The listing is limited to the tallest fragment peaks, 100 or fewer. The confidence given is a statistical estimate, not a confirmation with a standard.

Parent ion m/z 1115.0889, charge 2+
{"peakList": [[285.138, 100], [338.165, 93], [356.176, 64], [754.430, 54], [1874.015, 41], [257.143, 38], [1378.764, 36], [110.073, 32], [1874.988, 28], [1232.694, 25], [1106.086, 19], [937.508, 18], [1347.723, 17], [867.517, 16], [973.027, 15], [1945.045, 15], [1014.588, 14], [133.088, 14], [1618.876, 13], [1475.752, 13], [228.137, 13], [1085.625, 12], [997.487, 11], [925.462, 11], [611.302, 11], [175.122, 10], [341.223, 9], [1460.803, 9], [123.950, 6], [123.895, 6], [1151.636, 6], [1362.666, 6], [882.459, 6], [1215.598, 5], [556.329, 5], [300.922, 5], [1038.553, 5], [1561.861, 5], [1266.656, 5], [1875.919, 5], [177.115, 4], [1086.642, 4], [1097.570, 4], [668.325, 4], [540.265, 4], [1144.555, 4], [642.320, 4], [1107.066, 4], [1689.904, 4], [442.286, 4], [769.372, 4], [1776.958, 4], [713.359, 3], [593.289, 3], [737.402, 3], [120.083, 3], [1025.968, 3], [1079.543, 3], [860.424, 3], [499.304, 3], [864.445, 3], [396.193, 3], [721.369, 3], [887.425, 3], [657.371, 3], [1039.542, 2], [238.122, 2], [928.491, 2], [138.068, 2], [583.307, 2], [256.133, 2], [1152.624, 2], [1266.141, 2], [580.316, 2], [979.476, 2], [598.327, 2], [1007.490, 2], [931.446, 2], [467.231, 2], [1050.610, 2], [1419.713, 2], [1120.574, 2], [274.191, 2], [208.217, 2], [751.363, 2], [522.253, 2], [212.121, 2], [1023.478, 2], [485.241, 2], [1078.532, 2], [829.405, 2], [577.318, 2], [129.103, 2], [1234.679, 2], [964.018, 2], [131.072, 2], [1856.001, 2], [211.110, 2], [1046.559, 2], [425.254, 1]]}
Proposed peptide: HFAPSAGTIDFAFLPTGGPGIR
Est. probability: 99%
Molecular formula: C104H153N27O28
Calculated monoisotopic mass: 2228.1378 Da
Precursor mass error: +11.4 ppm
Explained intensity: 76%
Stretches of unproven order: P19-I21
Fragment ions: b2 at 285.14; b3-H2O at 338.17; b3 at 356.18; y8 at 754.43; y19 at 1874.02; a2 at 257.14; immonium H at 110.07; y12 at 1232.69; parent-H2O++ at 1106.09; y19++ at 937.51; y13 at 1347.72; y9 at 867.52; y20++ at 973.03; y20 at 1945.05; y10 at 1014.59; y16 at 1618.88; b14 at 1475.75; y11 at 1085.63; b10 at 997.49; b6 at 611.30; y1 at 175.12; y14 at 1460.80; b13 at 1362.67; b9 at 882.46; b12 at 1215.60; y6 at 556.33; y15 at 1561.86; b7 at 668.33; b5 at 540.27; b11 at 1144.56; y17 at 1689.90; y4 at 442.29; b8 at 769.37; y18 at 1776.96; b6-H2O at 593.29; y8-NH3 at 737.40; immonium F at 120.08; y5 at 499.30; b9-H2O at 864.45; y7 at 657.37; internal-APS-H2O at 238.12; a6 at 583.31; internal-APS at 256.13; b10-H2O at 979.48; internal-PTGGPG at 467.23; b8-H2O at 751.36; b5-H2O at 522.25; y20-H2O++ at 964.02; y19-H2O at 1856.00; y21++ at 1046.56; y4-NH3 at 425.25

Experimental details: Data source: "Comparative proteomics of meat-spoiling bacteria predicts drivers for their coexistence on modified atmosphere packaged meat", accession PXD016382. The sample: material: bacterial cells; medium: meat simulation medium; time: exponential growth phase. The peptides come from proteins digested with trypsin. The peptide ions were fragmented by HCD; the mass spectrometer was Q Exactive HF-X.